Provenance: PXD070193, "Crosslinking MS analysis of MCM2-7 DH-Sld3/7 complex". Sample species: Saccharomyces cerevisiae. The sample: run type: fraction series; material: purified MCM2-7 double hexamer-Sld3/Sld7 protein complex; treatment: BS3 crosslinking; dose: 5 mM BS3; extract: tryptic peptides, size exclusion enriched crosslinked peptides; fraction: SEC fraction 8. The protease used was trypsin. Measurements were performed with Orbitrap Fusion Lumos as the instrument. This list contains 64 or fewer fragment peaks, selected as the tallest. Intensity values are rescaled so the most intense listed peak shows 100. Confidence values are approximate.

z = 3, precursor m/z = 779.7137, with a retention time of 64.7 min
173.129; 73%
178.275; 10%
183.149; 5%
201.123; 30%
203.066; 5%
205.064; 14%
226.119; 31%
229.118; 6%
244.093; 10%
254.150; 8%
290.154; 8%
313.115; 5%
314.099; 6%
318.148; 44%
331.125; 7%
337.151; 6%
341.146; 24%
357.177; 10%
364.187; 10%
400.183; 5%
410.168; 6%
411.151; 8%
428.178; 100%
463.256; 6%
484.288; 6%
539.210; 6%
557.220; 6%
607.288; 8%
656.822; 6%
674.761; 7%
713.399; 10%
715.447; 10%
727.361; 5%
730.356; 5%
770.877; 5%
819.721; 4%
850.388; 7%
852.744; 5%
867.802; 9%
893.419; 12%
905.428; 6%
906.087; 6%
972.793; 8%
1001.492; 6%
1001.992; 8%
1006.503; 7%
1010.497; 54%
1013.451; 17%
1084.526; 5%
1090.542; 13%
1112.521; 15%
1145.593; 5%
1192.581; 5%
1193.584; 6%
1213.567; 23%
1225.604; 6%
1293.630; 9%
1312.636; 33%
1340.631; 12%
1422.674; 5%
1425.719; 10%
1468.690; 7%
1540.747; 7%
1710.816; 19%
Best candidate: M(+15.99)GIPLSTAQETWLYMDHSIK (0.99)
Modified residues: oxidation on M1; Precursor error: +0.5 ppm; Intensity explained: 24%; Cleavages seen: 10 of 19; Protein match: Cell division control protein 45 (CDC45, Q08032)
Peak labels: 1010.497 is y17^2; 318.148 is b3; 205.064 is b2; 893.419 is y7; 1293.630 is y10; 254.150 is b3-CH4SO; 1001.992 is y17-NH3^2; 290.154 is a3; 1006.503 is y8; 905.428 is y15^2; 1001.492 is y17-H2O^2; 1193.584 is y9 13C; 484.288 is y4; 1422.674 is y11; 1192.581 is y9; 730.356 is y6